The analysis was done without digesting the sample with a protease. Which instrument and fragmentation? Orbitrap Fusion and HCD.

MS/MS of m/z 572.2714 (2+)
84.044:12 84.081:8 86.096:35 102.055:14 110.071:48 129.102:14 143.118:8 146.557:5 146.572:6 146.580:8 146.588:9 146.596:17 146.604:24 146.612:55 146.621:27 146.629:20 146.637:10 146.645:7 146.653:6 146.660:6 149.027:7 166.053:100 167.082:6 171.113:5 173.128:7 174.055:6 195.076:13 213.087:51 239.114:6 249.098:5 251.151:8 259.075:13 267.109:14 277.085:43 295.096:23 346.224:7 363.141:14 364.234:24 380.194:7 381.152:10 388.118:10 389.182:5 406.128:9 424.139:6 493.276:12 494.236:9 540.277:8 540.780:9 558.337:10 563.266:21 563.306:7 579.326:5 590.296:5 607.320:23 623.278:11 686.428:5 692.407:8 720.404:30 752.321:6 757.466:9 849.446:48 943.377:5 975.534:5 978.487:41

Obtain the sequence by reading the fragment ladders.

The precursor, m/z 572.2714 with charge state 2+, has neutral mass 1142.528 Da.

y fragments, read from the C-terminus, starting with one water and one proton (19.018):
y1 166.053: +147.035 = M(+15.99)
y2 295.096: +129.043 = E
y3 424.139: +129.043 = E
The gap from the last y ion to the whole peptide (MH+) is 719.40, which corresponds to a gap that this step does not resolve

Beginning at a proton (1.007), read the b ions from the N-terminus:
b? 364.234: +363.227 = a gap that this step does not resolve
b? 493.276: +129.042 = E
b? 607.320: +114.044 = N
b? 720.404: +113.084 = L/I
b? 849.446: +129.042 = E
b? 978.487: +129.041 = E
How far from the last b ion to MH+ minus water? 147.04 = M(+15.99)

Result: <363.227>ENLEEM(ox), incomplete where a mass is shown. Each L may be isoleucine.

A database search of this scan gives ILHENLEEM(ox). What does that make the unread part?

363.227 = ILH (calculated 363.227)
Peptide mass: 1142.528 Da (calculated).

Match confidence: 99%
Assignments:
y1 166.05
b7 849.45
H immonium 110.07
y2-H2O 277.09
b8 978.49
L/I immonium 86.10
b6 720.40
b3 364.23
y2 295.10
b5 607.32
parent-H2O++ 563.27
internal HEN-H2O 363.14
internal HE 267.11
E immonium 102.06
b4 493.28
E-H2O immonium 84.04
internal HEN 381.15
internal LHEN 494.24
y3-H2O 406.13
a6 692.41
internal LH 251.15
b3-H2O 346.22
internal LHE 380.19
y3 424.14
internal HE-CO 239.11
a5 579.33
internal HE-H2O 249.10
b5-NH3 590.30